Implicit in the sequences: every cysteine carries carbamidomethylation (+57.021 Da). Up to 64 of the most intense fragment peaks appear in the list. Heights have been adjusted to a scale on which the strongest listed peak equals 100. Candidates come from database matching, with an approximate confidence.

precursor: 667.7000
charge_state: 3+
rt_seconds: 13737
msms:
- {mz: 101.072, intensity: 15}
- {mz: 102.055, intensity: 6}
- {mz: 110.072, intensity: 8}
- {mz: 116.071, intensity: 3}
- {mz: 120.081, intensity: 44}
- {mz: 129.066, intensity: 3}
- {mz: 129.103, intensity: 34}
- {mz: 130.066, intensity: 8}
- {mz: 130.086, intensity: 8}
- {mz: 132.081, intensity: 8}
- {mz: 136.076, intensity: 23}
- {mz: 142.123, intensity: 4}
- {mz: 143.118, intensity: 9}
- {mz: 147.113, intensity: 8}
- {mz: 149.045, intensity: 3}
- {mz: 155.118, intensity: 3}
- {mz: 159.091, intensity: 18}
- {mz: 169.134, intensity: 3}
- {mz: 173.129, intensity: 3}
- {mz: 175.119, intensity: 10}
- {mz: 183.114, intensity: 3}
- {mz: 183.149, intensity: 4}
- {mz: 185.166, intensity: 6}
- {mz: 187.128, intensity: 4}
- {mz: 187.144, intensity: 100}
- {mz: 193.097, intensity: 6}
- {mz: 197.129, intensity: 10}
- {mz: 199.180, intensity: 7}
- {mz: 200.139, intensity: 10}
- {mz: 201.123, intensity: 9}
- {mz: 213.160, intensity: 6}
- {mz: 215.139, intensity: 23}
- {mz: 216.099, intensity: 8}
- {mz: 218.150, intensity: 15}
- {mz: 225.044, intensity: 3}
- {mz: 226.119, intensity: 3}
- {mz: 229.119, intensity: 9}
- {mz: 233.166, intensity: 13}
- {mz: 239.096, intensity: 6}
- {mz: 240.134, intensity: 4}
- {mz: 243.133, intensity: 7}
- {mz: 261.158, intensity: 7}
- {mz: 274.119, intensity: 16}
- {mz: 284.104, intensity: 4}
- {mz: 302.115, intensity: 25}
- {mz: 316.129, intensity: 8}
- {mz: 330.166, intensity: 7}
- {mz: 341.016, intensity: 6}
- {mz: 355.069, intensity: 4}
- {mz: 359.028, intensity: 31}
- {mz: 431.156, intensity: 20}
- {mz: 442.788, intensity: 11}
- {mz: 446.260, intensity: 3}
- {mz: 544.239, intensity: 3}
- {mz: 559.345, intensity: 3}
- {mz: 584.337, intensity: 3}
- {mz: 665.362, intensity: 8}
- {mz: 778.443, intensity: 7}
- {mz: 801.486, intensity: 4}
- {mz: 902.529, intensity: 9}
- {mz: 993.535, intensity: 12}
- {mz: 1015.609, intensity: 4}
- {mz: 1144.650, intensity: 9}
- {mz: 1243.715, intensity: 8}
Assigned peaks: y1 +K at 147.113 | y2 +A at 218.150 | y4 +LD at 446.260 | y5 +L at 559.345 | y7 +NK at 801.486 | y8 +T at 902.529 | y9 +L at 1015.609 | y10 +E at 1144.650 | y11 +V at 1243.715 | b2 +TL at 215.139 | b3 +D at 330.166 | y1-H2O at 129.103 | y1-NH3 at 130.086 | y2-H2O at 200.139 | y2-NH3 at 201.123 | b2-H2O at 197.129 | a2 at 187.144 | internal DWE at 431.156 | internal LDWE at 544.239 | imm E at 102.055 | imm W at 159.091
Leading candidate: TLDWEIVELTNKLLDAK
Reliability: 0.99
Next best: -
Elemental formula: C91H149N21O29; Calculated monoisotopic mass: 2000.0830 Da; Explained intensity: 45%; Bond coverage: 11 of 16; Protein: Tight junction-associated protein 1 (TJAP1, Q5JTD0); Residues: 139-155; Organism: Homo sapiens; Precursor neutral mass: 2000.078 Da; Order not fixed by the main ion series: T1-L2, W4-I6, N11-K12, L14-D15

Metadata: Sample source (organism): Homo sapiens. Cleaved with trypsin. Fragment ions were generated by HCD.